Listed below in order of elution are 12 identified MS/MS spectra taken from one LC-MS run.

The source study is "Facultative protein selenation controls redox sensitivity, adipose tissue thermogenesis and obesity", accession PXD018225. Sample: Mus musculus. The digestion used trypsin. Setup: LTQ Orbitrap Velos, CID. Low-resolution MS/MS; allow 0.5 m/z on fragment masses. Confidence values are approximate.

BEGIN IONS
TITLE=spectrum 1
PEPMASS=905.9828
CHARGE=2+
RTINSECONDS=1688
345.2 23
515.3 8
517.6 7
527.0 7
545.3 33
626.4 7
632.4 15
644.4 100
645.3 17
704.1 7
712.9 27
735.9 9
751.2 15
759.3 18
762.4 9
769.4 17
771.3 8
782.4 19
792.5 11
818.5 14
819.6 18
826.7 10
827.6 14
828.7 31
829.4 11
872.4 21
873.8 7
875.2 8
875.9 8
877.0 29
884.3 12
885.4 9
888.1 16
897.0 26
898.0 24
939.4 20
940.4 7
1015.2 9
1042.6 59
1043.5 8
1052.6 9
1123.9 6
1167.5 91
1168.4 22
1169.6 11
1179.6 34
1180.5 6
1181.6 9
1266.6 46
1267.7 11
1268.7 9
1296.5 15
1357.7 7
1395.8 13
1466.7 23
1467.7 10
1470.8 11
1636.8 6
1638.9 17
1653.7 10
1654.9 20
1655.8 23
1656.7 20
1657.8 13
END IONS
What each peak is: 515.3 y4; 644.4 y5 +E; 759.3 y6 +D; 872.4 y7 +I; 1042.6 y9 +GL; 1179.6 y10 +H; 1266.6 y11 +S; 1395.8 y12 +E; 1466.7 y13 +A; 345.2 b1 +[+229.1629]-D; 545.3 b3 +AE; 769.4 b5 +SH; 939.4 b7 +GL; 1052.6 b8 +I; 527.0 b8 2+; 1167.5 b9 +D; 1296.5 b10 +E; 712.9 b11 2+ +Q; 762.4 b12 2+ +V; 1636.8 b13 +L; 626.4 y5-H2O; 751.2 b5-H2O; 897.0 p-H2O 2+; 645.3 y5 isotope; 940.4 b7 isotope; 1043.5 y9 isotope; 1168.4 b9 isotope; 1180.5 y10 isotope; 1267.7 y11 isotope; 1467.7 y13 isotope
Leading candidate: [+229.1629]-DAESHGLIDEQVLR (99%)
Elemental formula: C74[13C]4H128N21[15N]O27 | Error: +4.8 ppm | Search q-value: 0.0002 | Protein match: Dystonin (Dst, Q91ZU6) | Position in protein: 1607-1620

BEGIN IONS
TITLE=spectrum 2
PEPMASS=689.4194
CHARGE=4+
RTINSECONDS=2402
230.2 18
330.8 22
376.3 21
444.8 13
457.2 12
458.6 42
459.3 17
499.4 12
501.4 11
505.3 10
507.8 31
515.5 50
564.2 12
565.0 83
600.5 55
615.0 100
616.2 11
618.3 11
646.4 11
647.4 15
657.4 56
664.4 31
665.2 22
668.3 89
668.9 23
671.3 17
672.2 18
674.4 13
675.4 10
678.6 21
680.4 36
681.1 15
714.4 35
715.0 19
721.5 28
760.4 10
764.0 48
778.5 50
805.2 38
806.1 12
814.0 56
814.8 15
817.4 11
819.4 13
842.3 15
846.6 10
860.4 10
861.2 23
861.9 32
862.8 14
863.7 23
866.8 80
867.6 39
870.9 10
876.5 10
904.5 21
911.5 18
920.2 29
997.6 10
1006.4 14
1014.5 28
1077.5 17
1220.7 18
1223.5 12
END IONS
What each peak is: 376.3 y1 +K[+229.1629]; 330.8 y3 2+ +QR; 846.6 y5 +GE; 1014.5 y7 +PA; 507.8 y7 2+; 615.0 y9 2+ +TL; 664.4 y10 2+ +V; 721.5 y11 2+ +N; 778.5 y12 2+ +N; 814.0 y13 2+ +A; 863.7 y14 2+ +V; 515.5 b5 2+; 565.0 b6 2+ +V; 600.5 b7 2+ +A; 714.4 b9 2+ +NN; 764.0 b10 2+ +V; 870.9 b12 2+ +TL; 997.6 y7-NH3; 459.3 y6 2+ or b4 2+; 805.2 y18 3+ or y13-H2O 2+
Leading candidate: [+229.1629]-LK[+229.1629]SELVANNVTLPAGEQRK[+229.1629] (99%)
Elemental formula: C113[13C]12H215N30[15N]3O35 | Error: +4.1 ppm | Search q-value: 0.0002 | Protein match: Lamina-associated polypeptide 2, isoforms alpha/zeta (Tmpo, Q61033) | Position in protein: 16-34

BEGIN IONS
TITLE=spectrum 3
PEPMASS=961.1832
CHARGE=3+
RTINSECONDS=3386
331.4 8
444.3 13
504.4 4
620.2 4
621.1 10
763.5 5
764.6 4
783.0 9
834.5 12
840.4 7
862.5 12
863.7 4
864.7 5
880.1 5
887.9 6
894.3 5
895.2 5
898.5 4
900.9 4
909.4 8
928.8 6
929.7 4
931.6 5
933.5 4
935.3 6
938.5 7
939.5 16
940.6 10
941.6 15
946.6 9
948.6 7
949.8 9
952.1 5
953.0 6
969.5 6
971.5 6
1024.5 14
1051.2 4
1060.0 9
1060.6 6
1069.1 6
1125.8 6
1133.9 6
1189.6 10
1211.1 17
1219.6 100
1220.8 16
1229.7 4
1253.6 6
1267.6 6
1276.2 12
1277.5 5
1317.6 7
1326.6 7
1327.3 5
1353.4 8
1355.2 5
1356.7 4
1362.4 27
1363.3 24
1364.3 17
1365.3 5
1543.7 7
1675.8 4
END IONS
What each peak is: 504.4 y2 +QK[+229.1629]; 834.5 y5 +AMQ; 971.5 y6 +H; 1317.6 y9 +NTM; 1543.7 y11 +PE; 1219.6 y18 2+; 1276.2 y19 2+ +I; 331.4 b1 +[+229.1629]-T; 444.3 b2 +I; 840.4 b5 +PWL; 969.5 b6 +E; 783.0 b11 2+; 1024.5 b15 2+; 1060.0 b16 2+ +A; 1125.8 b17 2+ +M; 1189.6 b18 2+ +Q; 1253.6 b19 2+ +Q; 1069.1 y16-H2O 2+; 1051.2 b16-H2O 2+; 941.6 a6
Leading candidate: [+229.1629]-TIPWLENRVPENTMHAMQQK[+229.1629] (99%)
Elemental formula: C121[13C]8H207N33[15N]2O35S2 | Error: +4.6 ppm | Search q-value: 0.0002 | Protein match: Alpha-actinin-1 (Actn1, Q7TPR4) | Position in protein: 293-312

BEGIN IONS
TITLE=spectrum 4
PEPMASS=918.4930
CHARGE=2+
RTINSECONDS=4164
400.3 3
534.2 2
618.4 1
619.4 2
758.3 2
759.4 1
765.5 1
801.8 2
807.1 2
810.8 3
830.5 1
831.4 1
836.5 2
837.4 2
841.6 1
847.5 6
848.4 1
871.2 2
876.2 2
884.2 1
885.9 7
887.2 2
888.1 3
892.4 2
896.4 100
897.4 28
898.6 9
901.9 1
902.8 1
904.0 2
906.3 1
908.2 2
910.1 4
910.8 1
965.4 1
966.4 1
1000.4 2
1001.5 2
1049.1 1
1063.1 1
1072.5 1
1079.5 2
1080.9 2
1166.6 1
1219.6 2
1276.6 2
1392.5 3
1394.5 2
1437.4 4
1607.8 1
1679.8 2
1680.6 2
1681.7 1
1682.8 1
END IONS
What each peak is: no assignments
Leading candidate: [+229.1629]-SNC[+125.0477]VLEAFGNAK[+229.1629] (90%)
Elemental formula: C75[13C]8H132N18[15N]2O24S | Error: +3.3 ppm | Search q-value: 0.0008 | Protein match: Unconventional myosin-Id (Myo1d, Q5SYD0) | Position in protein: 141-152

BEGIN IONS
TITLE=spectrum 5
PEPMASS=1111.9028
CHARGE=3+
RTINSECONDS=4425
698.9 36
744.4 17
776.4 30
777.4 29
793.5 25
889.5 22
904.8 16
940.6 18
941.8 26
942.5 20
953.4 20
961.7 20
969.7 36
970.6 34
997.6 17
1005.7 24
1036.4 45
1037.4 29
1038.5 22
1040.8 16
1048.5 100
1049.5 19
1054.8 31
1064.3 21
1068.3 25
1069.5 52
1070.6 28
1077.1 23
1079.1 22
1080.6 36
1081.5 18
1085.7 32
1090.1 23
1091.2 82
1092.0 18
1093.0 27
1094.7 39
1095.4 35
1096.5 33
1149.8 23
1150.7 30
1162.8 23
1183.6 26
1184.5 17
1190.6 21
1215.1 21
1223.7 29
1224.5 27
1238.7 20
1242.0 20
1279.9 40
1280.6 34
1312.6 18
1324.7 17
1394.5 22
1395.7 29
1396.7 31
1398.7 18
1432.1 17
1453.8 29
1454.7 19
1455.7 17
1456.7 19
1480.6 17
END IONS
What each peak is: 776.4 y4; 889.5 y5 +I; 1036.4 y6 +F; 1183.6 y7 +F; 1398.7 y9 +SQ; 941.8 y14 2+; 1005.7 y16 2+ +AG; 1215.1 y20 2+; 1324.7 b11; 1395.7 b12 +A; 1149.8 b21 2+; 1279.9 b23 2+ +FI; 1037.4 y6 isotope; 1184.5 y7 isotope
Leading candidate: [+229.1629]-HTGPGILSM[+15.9949]ANAGPNTNGSQFFIC[+125.0477]TAK[+229.1629] (90%)
Elemental formula: C140[13C]8H231N37[15N]2O44S2 | Error: +5.3 ppm | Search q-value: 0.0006 | Protein match: Peptidyl-prolyl cis-trans isomerase A (Ppia, P17742) | Position in protein: 92-118

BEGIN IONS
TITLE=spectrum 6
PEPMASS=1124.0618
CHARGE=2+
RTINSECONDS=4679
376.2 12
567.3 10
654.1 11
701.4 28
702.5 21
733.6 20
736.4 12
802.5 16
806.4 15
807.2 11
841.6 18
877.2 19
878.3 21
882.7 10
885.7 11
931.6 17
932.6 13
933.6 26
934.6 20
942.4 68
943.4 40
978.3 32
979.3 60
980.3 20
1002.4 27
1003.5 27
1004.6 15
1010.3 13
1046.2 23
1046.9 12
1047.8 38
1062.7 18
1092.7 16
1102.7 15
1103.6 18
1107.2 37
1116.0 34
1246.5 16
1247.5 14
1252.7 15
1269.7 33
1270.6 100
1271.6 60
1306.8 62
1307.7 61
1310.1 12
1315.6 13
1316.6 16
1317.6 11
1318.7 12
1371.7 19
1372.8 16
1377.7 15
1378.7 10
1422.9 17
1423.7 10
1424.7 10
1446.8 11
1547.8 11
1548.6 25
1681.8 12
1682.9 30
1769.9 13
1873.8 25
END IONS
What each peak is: 376.2 y1 +K[+229.1629]; 701.4 y4 +PDI; 802.5 y5 +T; 931.6 y6 +E; 1002.4 y7 +A; 1269.7 y10 +PAV; 979.3 y16 2+; 806.4 b6; 877.2 b7 +A; 978.3 b8 +T; 1316.6 b12; 1252.7 y10-NH3; 932.6 y6 isotope; 1317.6 b12 isotope
Leading candidate: [+42.0106]-M[+15.9949]TEWEAATPAVAETPDIK[+229.1629] (99%)
Elemental formula: C96[13C]4H156N21[15N]O34S | Error: +4.9 ppm | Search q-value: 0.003 | Protein match: Small ribosomal subunit protein uS7 (Rps5, P97461) | Position in protein: 1-18

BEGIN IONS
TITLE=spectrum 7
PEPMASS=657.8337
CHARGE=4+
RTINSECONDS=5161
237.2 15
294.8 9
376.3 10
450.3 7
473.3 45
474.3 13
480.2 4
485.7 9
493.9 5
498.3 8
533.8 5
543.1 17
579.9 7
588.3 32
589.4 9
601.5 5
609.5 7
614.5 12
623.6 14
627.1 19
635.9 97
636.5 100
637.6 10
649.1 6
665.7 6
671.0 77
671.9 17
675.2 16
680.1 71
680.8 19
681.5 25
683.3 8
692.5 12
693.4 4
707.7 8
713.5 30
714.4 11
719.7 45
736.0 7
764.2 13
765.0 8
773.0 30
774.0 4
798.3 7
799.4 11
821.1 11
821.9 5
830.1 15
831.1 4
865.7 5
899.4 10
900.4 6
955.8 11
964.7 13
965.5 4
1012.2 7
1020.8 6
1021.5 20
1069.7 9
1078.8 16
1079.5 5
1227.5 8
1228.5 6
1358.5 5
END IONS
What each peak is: 376.3 y1 +K[+229.1629]; 473.3 y2 +P; 237.2 y2 2+; 588.3 y3 +D; 294.8 y3 2+; 543.1 y8 2+; 635.9 y9 2+ +W; 692.5 y10 2+ +I; 736.0 y11 2+ +S; 865.7 y14 2+ +SDG; 713.5 b4; 899.4 b6 +GE; 623.6 b10 2+; 1358.5 b11 +I; 680.1 b11 2+; 773.0 b12 2+ +W; 830.1 b13 2+ +N; 964.7 b16 2+ +PDG; 1078.8 b18 2+ +ID; 1227.5 b10-H2O; 671.0 b11-H2O 2+; 821.1 b13-H2O 2+; 955.8 b16-H2O 2+; 1012.2 b17-H2O 2+; 1069.7 b18-H2O 2+; 614.5 b3 or b10-H2O 2+; 683.3 y4-H2O or y10-H2O 2+; 764.2 b12-H2O 2+ or y12 2+; 474.3 y2 isotope; 589.4 y3 isotope; 714.4 b4 isotope; 900.4 b6 isotope; 1228.5 b10-H2O isotope
Leading candidate: [+229.1629]-C[+125.0477]VGVGESDGSIWNPDGIDPK[+229.1629] (99%)
Elemental formula: C109[13C]8H180N26[15N]2O38S | Error: +4.3 ppm | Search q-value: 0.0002 | Protein match: Glutamate dehydrogenase 1, mitochondrial (Glud1, P26443) | Position in protein: 327-346

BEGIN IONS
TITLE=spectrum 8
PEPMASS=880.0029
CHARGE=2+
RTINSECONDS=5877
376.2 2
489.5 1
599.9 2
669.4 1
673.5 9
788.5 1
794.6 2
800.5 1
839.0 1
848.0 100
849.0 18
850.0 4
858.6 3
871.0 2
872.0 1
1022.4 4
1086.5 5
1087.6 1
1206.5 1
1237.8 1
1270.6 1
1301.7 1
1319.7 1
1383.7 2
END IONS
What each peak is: 376.2 y1 +K[+229.1629]; 673.5 y4 +ALI; 1086.5 b7; 1383.7 b10 +ALI; 871.0 p-H2O 2+; 1087.6 b7 isotope
Leading candidate: [+229.1629]-C[+125.0477]GPM[+15.9949]VLDALIK[+229.1629] (90%)
Elemental formula: C73[13C]8H137N15[15N]2O21S2 | Error: +4.9 ppm | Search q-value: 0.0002 | Protein match: Succinate dehydrogenase [ubiquinone] iron-sulfur subunit, mitochondrial (Sdhb, Q9CQA3) | Position in protein: 70-80

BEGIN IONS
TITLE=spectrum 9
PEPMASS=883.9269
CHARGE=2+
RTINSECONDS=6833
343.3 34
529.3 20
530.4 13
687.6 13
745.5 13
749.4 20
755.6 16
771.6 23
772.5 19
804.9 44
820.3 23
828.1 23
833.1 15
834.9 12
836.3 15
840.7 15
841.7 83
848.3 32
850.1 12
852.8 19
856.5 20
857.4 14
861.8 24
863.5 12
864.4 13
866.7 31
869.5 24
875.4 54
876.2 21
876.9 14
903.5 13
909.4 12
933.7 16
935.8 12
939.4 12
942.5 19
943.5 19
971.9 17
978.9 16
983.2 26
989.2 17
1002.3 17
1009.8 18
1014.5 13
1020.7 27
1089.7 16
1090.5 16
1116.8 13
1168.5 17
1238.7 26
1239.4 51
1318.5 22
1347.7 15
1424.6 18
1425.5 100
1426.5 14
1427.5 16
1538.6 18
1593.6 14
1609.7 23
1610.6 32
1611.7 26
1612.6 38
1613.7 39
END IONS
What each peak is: 939.4 y6; 1238.7 y8 +AC[+125.0477]; 1424.6 y9 +W; 343.3 b1 +[+229.1629]-L; 529.3 b2 +W; 942.5 b5 +AC[+125.0477]N; 1089.7 b6 +F
Leading candidate: [+229.1629]-LWAC[+125.0477]NFC[+125.0477]FQR (90%)
Elemental formula: C79[13C]4H116N19[15N]O19S2 | Error: +6.8 ppm | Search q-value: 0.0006 | Protein match: Protein transport protein Sec23B (Sec23b, Q9D662) | Position in protein: 82-91

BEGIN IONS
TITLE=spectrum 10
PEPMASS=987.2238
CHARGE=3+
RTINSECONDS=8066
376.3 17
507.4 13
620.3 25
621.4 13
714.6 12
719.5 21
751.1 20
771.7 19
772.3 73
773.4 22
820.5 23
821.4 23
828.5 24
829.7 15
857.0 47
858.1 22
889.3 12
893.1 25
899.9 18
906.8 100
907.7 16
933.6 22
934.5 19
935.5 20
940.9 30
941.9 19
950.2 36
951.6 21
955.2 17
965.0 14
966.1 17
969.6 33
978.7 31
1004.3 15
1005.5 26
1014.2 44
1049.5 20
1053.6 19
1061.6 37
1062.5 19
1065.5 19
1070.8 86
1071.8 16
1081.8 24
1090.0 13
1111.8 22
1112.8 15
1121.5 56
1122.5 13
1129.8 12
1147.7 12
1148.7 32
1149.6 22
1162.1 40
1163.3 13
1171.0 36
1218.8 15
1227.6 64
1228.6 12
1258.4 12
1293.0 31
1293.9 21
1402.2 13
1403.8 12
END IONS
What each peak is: 376.3 y1 +K[+229.1629]; 507.4 y2 +M; 620.3 y3 +L; 719.5 y4 +V; 820.5 y5 +T; 933.6 y6 +L; 1061.6 y8 +GA; 1148.7 y9 +S; 714.6 b8 2+; 772.3 b9 2+ +D; 828.5 b10 2+ +L; 857.0 b11 2+ +G; 906.8 b12 2+ +V; 950.2 b13 2+ +S; 978.7 b14 2+ +G; 1014.2 b15 2+ +A; 1121.5 b17 2+ +LT; 1171.0 b18 2+ +V; 1227.6 b19 2+ +L; 1293.0 b20 2+ +M; 1053.6 b6-NH3; 940.9 b13-H2O 2+; 969.6 b14-H2O 2+; 1070.8 b16 2+ or b6; 621.4 y3 isotope; 1062.5 y8 isotope; 1149.6 y9 isotope
Leading candidate: [+229.1629]-K[+229.1629]GEPISC[+125.0477]EDLGVSGALTVLMK[+229.1629] (99%)
Elemental formula: C122[13C]12H226N27[15N]3O39S2 | Error: +4.0 ppm | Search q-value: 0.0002 | Protein match: C-1-tetrahydrofolate synthase, cytoplasmic (Mthfd1, Q922D8) | Position in protein: 596-616

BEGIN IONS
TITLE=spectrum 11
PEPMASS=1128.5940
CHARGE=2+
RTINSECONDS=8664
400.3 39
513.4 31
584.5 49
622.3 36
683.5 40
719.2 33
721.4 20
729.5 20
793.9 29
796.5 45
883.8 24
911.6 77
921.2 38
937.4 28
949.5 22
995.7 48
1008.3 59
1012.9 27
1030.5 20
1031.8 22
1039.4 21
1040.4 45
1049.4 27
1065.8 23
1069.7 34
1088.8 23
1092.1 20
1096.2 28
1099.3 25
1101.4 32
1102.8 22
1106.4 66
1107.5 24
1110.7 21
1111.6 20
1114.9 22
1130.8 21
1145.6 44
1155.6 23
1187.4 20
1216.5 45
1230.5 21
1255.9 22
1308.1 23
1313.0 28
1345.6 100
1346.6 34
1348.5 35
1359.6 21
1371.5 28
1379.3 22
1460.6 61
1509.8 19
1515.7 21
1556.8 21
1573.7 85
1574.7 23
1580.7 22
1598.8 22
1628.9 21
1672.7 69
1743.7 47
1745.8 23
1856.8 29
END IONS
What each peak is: 729.5 y7; 1145.6 y10 +C[+125.0477]ST; 1216.5 y11 +A; 1345.6 y12 +E; 1460.6 y13 +D; 1573.7 y14 +L; 1672.7 y15 +V; 1743.7 y16 +A; 1856.8 y17 +L; 400.3 b2 +[+229.1629]-GI; 513.4 b3 +L; 584.5 b4 +A; 683.5 b5 +V; 796.5 b6 +L; 911.6 b7 +D; 1040.4 b8 +E; 1598.8 b13; 1509.8 b12-H2O; 1580.7 b13-H2O; 1346.6 y12 isotope; 1574.7 y14 isotope
Leading candidate: [+229.1629]-GILAVLDEAC[+125.0477]STAGPITDR (99%)
Elemental formula: C94[13C]4H163N24[15N]O33S | Error: +2.8 ppm | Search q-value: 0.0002 | Protein match: Unconventional myosin-Ig (Myo1g, Q5SUA5) | Position in protein: 469-487

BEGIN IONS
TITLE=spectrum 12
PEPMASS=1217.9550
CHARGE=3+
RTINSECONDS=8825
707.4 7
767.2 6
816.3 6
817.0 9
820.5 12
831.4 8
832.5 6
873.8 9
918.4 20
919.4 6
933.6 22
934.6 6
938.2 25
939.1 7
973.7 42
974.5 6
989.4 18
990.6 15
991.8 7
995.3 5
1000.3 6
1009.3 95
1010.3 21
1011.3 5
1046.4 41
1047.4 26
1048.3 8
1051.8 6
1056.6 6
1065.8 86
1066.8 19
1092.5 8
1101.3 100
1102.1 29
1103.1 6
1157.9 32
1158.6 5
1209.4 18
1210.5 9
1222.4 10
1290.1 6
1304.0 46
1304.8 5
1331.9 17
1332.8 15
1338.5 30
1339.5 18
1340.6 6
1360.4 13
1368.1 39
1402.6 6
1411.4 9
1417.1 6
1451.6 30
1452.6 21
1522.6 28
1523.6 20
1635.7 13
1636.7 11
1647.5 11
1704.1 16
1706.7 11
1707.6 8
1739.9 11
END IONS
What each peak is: 831.4 y6; 918.4 y7 +S; 989.4 y8 +A; 1046.4 y9 +G; 1209.4 y10 +Y; 1338.5 y11 +E; 1451.6 y12 +L; 1522.6 y13 +A; 1635.7 y14 +L; 1706.7 y15 +A; 1360.4 y26 2+; 1417.1 y27 2+ +L; 707.4 b5; 820.5 b6 +I; 933.6 b7 +L; 816.3 b15 2+; 873.8 b16 2+ +N; 938.2 b17 2+ +E; 973.7 b18 2+ +A; 1009.3 b19 2+ +A; 1065.8 b20 2+ +L; 1101.3 b21 2+ +A; 1157.9 b22 2+ +L; 1222.4 b23 2+ +E; 1304.0 b24 2+ +Y; 1368.1 b26 2+ +GA; 1411.4 b27 2+ +S; 1647.5 b30 2+ +C[+125.0477]ED; 1704.1 b31 2+ +I; 1739.9 b32 2+ +A; 1056.6 b20-H2O 2+; 1331.9 y25 2+ or b25 2+; 919.4 y7 isotope; 934.6 b7 isotope; 1047.4 y9 isotope; 1210.5 y10 isotope; 1339.5 y11 isotope; 1452.6 y12 isotope; 1523.6 y13 isotope; 1636.7 y14 isotope; 1707.6 y15 isotope
Leading candidate: [+229.1629]-VLGAHILGPGAGEMVNEAALALEYGASC[+125.0477]EDIAR (99%)
Elemental formula: C156[13C]4H256N41[15N]O51S2 | Error: +4.3 ppm | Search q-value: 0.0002 | Protein match: Dihydrolipoyl dehydrogenase, mitochondrial (Dld, O08749) | Position in protein: 450-482